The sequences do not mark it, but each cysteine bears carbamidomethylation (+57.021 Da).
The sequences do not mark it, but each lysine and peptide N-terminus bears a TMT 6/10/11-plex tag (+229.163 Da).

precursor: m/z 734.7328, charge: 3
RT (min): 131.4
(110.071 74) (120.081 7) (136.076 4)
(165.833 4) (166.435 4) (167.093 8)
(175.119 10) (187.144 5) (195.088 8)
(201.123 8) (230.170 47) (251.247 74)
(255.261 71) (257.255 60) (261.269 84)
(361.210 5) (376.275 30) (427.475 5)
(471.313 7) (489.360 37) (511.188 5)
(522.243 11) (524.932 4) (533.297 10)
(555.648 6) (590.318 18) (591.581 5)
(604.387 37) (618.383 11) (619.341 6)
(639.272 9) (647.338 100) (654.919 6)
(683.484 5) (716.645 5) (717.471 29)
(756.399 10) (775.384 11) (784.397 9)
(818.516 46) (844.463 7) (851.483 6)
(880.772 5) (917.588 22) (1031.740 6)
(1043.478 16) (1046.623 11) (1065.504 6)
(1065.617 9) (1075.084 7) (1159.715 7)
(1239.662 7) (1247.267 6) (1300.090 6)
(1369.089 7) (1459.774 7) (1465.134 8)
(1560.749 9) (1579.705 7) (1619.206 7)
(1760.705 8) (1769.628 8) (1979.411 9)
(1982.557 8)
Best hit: MTAGGHGSDIEVTLDLK
Conf.: 99%
Could also be: none close
Mods: only the fixed ones
Elemental formula: C89[13C]8H162N22[15N]2O31S
Calculated monoisotopic mass: 2201.1768 Da
Error: -0.1 ppm
Share of listed intensity explained: 50%
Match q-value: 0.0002
From protein: p24 family protein delta-1 (MGAL_10B083704, A0A8B6EG22)
Residues: 98-114
Precursor neutral mass: 2201.177 Da
Order not fixed by the main ion series: T2-A3, G7-D9
Assigned peaks: {"Imm-H": 110.071, "int GH-CO": 167.093, "int GH": 195.088, "int VT": 201.123, "cleaved tag": 230.170, "b1": 361.210, "y1": 376.275, "y2": 489.360, "b9++": 522.243, "b3": 533.297, "b4": 590.318, "y3": 604.387, "a5": 619.341, "b5": 647.338, "y4": 717.471, "a6": 756.399, "b6": 784.397, "y5": 818.516, "y6": 917.588, "b9": 1043.478, "y7": 1046.623, "y8": 1159.715}

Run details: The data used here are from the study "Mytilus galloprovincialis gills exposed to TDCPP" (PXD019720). The sample originates from Mytilus galloprovincialis. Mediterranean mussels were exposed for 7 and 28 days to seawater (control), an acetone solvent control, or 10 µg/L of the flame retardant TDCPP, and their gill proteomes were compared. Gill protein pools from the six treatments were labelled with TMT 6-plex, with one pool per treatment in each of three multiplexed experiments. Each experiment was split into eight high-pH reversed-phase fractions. Sample conditions: run type: fraction series; material: gills; mixed conditions: control, solvent control (acetone) and TDCPP 10 µg/L at 7 and 28 days; extract: high pH reversed-phase peptide fraction; fraction: fraction 7. Digestion protease: trypsin. Spectra from LTQ Orbitrap Elite.